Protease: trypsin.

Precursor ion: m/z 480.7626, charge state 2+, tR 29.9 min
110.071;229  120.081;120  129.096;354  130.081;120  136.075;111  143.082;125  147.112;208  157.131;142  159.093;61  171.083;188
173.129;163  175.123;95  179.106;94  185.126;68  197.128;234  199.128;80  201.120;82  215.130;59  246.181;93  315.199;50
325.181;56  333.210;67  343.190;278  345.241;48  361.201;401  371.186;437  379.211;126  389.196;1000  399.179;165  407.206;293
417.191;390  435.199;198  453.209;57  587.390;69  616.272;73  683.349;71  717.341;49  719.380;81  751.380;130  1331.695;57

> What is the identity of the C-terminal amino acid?
Lysine (K).

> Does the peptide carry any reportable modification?
Yes, cyclisation to pyroglutamate on the N-terminus.

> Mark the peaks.
147.112,y1
246.181,y2
453.209,b4
616.272,b5
719.380,y6-NH3
435.199,b4-H2O
197.128,a2
136.075,imm(Y)

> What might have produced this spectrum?
[Gln->pyro-Glu]-QINNYVVK
ID confidence: firm, 98%

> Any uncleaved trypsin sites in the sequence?
The peptide contains none.

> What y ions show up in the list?
y1 and y2.

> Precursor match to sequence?
Theoretical m/z = 480.7611, thus error = +3.1 ppm.